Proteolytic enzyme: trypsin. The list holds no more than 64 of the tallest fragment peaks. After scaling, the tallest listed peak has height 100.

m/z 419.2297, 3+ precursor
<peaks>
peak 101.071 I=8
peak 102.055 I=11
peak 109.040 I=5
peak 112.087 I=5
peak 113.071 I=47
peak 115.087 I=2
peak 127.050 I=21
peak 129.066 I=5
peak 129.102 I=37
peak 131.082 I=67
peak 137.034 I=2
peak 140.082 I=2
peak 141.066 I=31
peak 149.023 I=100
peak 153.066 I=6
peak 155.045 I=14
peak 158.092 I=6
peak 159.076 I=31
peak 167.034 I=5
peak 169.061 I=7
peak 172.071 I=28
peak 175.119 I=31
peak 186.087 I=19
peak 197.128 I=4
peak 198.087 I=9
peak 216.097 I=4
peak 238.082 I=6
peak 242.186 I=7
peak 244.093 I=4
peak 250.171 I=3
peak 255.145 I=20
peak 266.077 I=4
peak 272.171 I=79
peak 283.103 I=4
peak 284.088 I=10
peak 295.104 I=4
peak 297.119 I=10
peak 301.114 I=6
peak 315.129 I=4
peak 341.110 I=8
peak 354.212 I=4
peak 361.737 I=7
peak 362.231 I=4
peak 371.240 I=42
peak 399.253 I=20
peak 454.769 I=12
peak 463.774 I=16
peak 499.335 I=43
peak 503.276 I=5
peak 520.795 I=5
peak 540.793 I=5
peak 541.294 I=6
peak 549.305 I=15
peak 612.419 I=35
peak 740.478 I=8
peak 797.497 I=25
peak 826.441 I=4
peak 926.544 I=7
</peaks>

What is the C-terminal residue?
Arginine, symbol R.

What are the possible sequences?
GTGNEGQLKVPR (confident)

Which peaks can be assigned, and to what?
imm. Q = 101.071, imm. E = 102.055, imm. R-NH3 = 112.087, a2 = 131.082, b2-H2O = 141.066, y1-NH3 = 158.092, b2 = 159.076, int GN = 172.071, y1 = 175.119, int GQ = 186.087, int VP = 197.128, b3-H2O = 198.087, b3 = 216.097, int LK = 242.186, int NE = 244.093, y4++ = 250.171, y2-NH3 = 255.145, y2 = 272.171, int GNE-H2O = 283.103, int EGQ-H2O = 297.119, int GNE = 301.114, int EGQ = 315.129, y3-NH3 = 354.212, y6-NH3++ = 362.231, y3 = 371.240, y7++ = 399.253, y8-H2O++ = 454.769, y8++ = 463.774, y4 = 499.335, y9++ = 520.795, y10-NH3++ = 540.793, y10-NH3++ isotope = 541.294, y10++ = 549.305, y5 = 612.419, y6 = 740.478, y7 = 797.497, y8 = 926.544

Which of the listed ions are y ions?
y1, y2, y3, y4, y5, y6, y7, y8, y9 and y10.

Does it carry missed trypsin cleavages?
1 skipped, after K9.

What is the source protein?
Beta-glucuronidase (Gusb, P06760), residues 272 to 283.

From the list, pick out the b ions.
b2 and b3.